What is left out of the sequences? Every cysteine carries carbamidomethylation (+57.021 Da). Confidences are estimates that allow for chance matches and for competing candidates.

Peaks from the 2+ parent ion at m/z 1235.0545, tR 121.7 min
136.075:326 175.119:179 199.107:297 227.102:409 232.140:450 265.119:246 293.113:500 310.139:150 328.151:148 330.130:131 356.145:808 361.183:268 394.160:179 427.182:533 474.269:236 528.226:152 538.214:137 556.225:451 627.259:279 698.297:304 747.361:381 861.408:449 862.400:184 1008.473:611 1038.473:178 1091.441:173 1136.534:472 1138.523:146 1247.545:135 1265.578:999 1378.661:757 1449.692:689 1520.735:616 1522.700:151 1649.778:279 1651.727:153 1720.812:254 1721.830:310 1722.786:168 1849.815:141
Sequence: YETPEEAEAAIEQFNGSELEGR (prob. 0.99)
Chemical formula: C105H157N27O42
Theoretical neutral mass: 2468.0979 Da
Error: -1.4 ppm
Explained intensity: 85%
Backbone bonds with an ion: 16 of 21
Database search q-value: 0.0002
Protein match: RRM domain-containing protein (D9Q98_002171, A0A9D4TVV3)
Position in protein: 196-217
Taxon: Chlorella vulgaris
Order not shown by the fragments: Y1-E2, P4-E6, G16-E18
Fragment ions:
136.075 326 immonium Y
175.119 179 y1
199.107 297 internal TP
227.102 409 internal PE
232.140 450 y2
265.119 246 a2
293.113 500 b2
310.139 150 internal ETP-H2O
328.151 148 internal ETP
330.130 131 internal EEA
356.145 808 internal PEE
361.183 268 y3
394.160 179 b3
427.182 533 internal PEEA
474.269 236 y4
528.226 152 unassigned
538.214 137 unassigned
556.225 451 internal PEEAE
627.259 279 internal PEEAEA
698.297 304 unassigned
747.361 381 y7
861.408 449 y8
862.400 184 unassigned
1008.473 611 y9
1038.473 178 y19 2+
1091.441 173 b10
1136.534 472 y10
1138.523 146 unassigned
1247.545 135 unassigned
1265.578 999 y11
1378.661 757 y12
1449.692 689 y13
1520.735 616 y14
1522.700 151 unassigned
1649.778 279 y15
1651.727 153 unassigned
1720.812 254 y16
1721.830 310 unassigned
1722.786 168 unassigned
1849.815 141 unassigned

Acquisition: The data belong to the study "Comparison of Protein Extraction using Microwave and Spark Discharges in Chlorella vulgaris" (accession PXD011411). Organism: Chlorella vulgaris. Sample details: material: whole cells; treatment: spark discharge; extract: pellet; time: directly processed. Peptides were generated by digestion with trypsin. The fragmentation method was HCD, and the measurements were made on Q Exactive.